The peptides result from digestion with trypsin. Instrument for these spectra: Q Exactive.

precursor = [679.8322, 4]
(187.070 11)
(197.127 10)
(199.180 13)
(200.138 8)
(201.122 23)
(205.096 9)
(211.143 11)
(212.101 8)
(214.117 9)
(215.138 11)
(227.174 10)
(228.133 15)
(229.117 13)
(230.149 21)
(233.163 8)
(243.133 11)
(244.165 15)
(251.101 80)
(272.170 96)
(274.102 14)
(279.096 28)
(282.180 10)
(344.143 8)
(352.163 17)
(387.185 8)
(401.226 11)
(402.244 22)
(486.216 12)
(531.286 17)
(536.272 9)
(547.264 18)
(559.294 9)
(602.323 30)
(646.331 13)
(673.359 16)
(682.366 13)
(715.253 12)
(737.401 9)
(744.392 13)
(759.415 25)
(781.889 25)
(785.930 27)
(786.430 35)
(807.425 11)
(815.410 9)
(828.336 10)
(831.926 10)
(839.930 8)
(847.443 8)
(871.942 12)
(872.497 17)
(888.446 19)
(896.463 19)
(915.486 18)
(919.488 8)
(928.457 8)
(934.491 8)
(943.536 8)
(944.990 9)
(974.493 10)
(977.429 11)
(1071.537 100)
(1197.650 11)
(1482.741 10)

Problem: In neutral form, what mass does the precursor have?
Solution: That works out to 2715.300 Da: (m/z − 1.00728) × 4.

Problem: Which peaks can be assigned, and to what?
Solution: 402.244 y3+ +INR | 531.286 y4+ +E | 602.323 y5+ +A | 673.359 y6+ +A | 744.392 y7+ +A | 974.493 y9+ +TE | 1071.537 y10+ +P | 536.272 y10++ | 781.889 y14++ | 888.446 y16++ +NV | 944.990 y17++ +L | 279.096 b2+ +DY | 715.253 b6+ | 828.336 b7+ +I | 251.101 a2+ | 214.117 internal-AAA | 274.102 internal-SGE | 387.185 internal-SGEI

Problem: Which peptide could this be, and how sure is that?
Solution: DYYSGEILNVDFTKPTEAAAEINR
How sure: 99%

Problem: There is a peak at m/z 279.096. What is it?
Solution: The peak at m/z 279.096 is the ion b2+, which here means the first 2 residues (DY), charge 1+.